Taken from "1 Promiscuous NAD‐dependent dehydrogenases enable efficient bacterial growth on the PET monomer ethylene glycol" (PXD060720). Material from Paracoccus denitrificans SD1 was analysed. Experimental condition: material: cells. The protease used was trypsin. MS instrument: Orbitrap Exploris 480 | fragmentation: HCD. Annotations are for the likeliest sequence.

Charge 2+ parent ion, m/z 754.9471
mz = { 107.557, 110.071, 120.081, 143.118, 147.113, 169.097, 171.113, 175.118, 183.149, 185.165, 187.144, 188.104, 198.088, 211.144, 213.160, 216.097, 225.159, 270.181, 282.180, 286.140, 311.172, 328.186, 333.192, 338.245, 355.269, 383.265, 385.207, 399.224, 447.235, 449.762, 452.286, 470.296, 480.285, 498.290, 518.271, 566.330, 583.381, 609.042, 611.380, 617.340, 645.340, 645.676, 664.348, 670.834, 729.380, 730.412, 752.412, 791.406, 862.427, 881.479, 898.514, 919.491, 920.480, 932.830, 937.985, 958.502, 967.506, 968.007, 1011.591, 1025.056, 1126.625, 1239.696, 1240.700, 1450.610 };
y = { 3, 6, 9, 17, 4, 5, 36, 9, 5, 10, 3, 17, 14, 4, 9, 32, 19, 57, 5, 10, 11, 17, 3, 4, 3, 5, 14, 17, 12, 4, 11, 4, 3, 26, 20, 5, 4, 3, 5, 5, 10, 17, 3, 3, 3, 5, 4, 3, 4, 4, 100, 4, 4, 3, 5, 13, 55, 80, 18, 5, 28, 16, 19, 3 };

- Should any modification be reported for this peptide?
  Negative.

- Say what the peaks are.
  147.113 = y1+, 333.192 = y2+, 447.235 = y3+, 518.271 = y4+, 617.340 = y5+, 898.514 = y8+, 449.762 = y8++, 1011.591 = y9+, 1126.625 = y10+, 171.113 = b2+, 270.181 = b3+, 383.265 = b4+, 498.290 = b5+, 611.380 = b6+, 881.479 = y8-NH3+, 480.285 = b5-H2O+, 143.118 = a2+, 355.269 = a4+, 470.296 = a5+, 583.381 = a6+, 169.097 = int(PA), 183.149 = int(IP-CO), 185.165 = int(LV-CO), 211.144 = int(IP), 213.160 = int(LV), 282.180 = int(IPA), 328.186 = int(VID), 452.286 = int(PAIVA), 566.330 = int(PAIVAN)

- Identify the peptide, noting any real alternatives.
  1. GLVIDIPAIVANWK (confidence 99%)